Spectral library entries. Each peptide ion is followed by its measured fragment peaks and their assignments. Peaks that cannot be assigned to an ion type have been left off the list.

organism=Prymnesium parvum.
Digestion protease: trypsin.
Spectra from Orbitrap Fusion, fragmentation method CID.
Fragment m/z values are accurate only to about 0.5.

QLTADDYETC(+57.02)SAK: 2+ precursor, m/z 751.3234
<pre>
214.0 [3%] [a2+]
288.1 [5%] [y3-NH3+]
305.2 [4%] [y3+]
326.1 [6%] [b3-NH3+]
465.2 [14%] [y4+]
566.4 [12%] [y5+]
627.4 [9%] [b6-NH3+]
687.4 [11%] [y12++]
695.2 [14%] [y6+]
742.3 [100%] [parent-H2O++]
790.2 [3%] [b7-NH3+]
807.3 [2%] [b7+]
858.4 [23%] [y7+]
859.4 [4%] [y7+ 13C]
919.3 [6%] [b8-NH3+]
973.3 [13%] [y8+]
1088.6 [15%] [y9+]
1159.4 [11%] [y10+]
1197.5 [3%] [b10+]
1260.7 [14%] [y11+]
</pre>
Conf.: confident, 99%

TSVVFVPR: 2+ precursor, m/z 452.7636
<pre>
171.2 [11%] [b2-H2O+]
189.1 [15%] [b2+]
270.1 [29%] [b3-H2O+]
272.2 [12%] [y2+]
371.3 [14%] [y3+]
387.2 [29%] [b4+]
444.6 [100%] [parent-NH3++]
518.3 [30%] [y4+]
617.4 [24%] [y5+]
</pre>
Conf.: confident, 99%

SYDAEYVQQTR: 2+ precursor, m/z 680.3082
<pre>
223.1 [24%] [a2+]
251.1 [10%] [b2+]
276.1 [27%] [y2+]
366.1 [28%] [b3+]
404.2 [42%] [y3+]
405.3 [5%] [y3+ 13C]
419.1 [4%] [b4-H2O+]
437.2 [18%] [b4+]
514.4 [4%] [y4-H2O+]
515.4 [8%] [y4-NH3+]
532.3 [100%] [y4+]
533.3 [24%] [y4+ 13C]
538.2 [5%] [a5+]
548.2 [23%] [b5-H2O+]
549.3 [8%] [b5-H2O+ 13C]
566.2 [36%] [b5+]
567.2 [9%] [b5+ 13C]
631.4 [61%] [y5+]
632.4 [14%] [y5+ 13C]
671.3 [40%] [parent-H2O++]
701.3 [4%] [a6+]
711.3 [25%] [b6-H2O+]
712.2 [8%] [b6-H2O+ 13C]
729.3 [24%] [b6+]
730.3 [8%] [b6+ 13C]
794.5 [70%] [y6+]
795.4 [27%] [y6+ 13C]
800.4 [5%] [a7+]
810.4 [22%] [b7-H2O+]
811.4 [7%] [b7-H2O+ 13C]
828.4 [42%] [b7+]
829.2 [13%] [b7+ 13C]
905.5 [26%] [y7-H2O+]
923.5 [28%] [y7+]
924.5 [9%] [y7+ 13C]
956.3 [9%] [b8+]
994.5 [16%] [y8+]
1084.5 [21%] [b9+]
1085.5 [10%] [b9+ 13C]
1109.5 [23%] [y9+]
1110.5 [8%] [y9+ 13C]
1167.5 [3%] [b10-H2O+]
1185.5 [13%] [b10+]
</pre>
Conf.: confident, 99%

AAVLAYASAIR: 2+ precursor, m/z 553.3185
<pre>
175.1 [50%] [y1+]
242.2 [46%] [b3+]
288.2 [42%] [y2+]
327.2 [19%] [a4+]
355.3 [31%] [b4+]
359.2 [54%] [y3+]
426.3 [72%] [b5+]
427.3 [17%] [b5+ 13C]
446.3 [71%] [y4+]
447.3 [15%] [y4+ 13C]
517.4 [57%] [y5+]
544.3 [100%] [parent-H2O++]
589.3 [33%] [b6+]
660.4 [48%] [b7+]
661.5 [11%] [b7+ 13C]
680.5 [86%] [y6+]
681.5 [39%] [y6+ 13C]
729.3 [12%] [b8-H2O+]
733.4 [11%] [y7-H2O+]
747.5 [28%] [b8+]
751.4 [93%] [y7+]
752.4 [27%] [y7+ 13C]
800.5 [16%] [b9-H2O+]
818.4 [17%] [b9+]
864.5 [25%] [y8+]
865.6 [11%] [y8+ 13C]
931.5 [62%] [b10+]
932.6 [19%] [b10+ 13C]
</pre>
Conf.: confident, 99%

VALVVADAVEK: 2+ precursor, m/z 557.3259
<pre>
171.1 [20%] [b2+]
284.2 [51%] [b3+]
355.3 [31%] [a4+]
375.3 [10%] [y3+]
383.2 [100%] [b4+]
446.4 [12%] [y4+]
472.8 [25%] [y9++]
482.3 [56%] [b5+]
548.6 [15%] [parent-H2O++]
632.4 [70%] [y6+]
668.4 [7%] [b7+]
731.4 [86%] [y7+]
830.5 [23%] [y8+]
943.6 [14%] [y9+]
967.7 [4%] [b10+]
</pre>
Conf.: confident, 99%